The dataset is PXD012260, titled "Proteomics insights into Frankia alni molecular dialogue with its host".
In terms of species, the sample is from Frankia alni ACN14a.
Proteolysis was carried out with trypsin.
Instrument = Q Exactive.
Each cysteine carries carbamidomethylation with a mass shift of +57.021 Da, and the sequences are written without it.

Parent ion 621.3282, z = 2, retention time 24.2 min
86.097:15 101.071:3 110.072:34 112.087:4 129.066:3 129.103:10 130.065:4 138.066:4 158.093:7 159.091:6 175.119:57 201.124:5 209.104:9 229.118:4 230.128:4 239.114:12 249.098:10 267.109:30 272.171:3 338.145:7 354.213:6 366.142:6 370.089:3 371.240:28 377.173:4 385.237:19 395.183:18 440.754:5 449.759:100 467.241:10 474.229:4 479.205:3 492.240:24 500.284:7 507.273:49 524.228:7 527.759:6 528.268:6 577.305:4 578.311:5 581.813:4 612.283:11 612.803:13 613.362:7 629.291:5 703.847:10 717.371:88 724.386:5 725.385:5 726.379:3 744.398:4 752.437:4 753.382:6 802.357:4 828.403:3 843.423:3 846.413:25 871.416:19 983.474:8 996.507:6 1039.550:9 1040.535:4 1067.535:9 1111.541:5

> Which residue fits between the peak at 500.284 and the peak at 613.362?
Gap 113.078: leucine or isoleucine (L/I), residue mass 113.084.

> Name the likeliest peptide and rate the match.
LDDERIEPVR, 0.99

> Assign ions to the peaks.
L/I immonium at 86.097 | R-NH3 immonium at 112.087 | y1-NH3+ at 158.093 | y1+ at 175.119 | a2+ at 201.124 | b2+ at 229.118 | y3-NH3+ at 354.213 | y3+ at 371.240 | y6++ at 385.237 | y7-H2O++ at 440.754 | y7++ at 449.759 | y4+ at 500.284 | y8++ at 507.273 | y5+ at 613.362 | b5+ at 629.291 | y6-NH3+ at 752.437 | a7+ at 843.423 | b7+ at 871.416 | y8-NH3+ at 996.507 | b9+ at 1067.535 | y9-NH3+ at 1111.541
Likely also present: WAHEPTCLAR [z=2] - b3+ at 395.183 | b4+ at 524.228 | y6+ at 717.371 | y7+ at 846.413 | y8+ at 983.474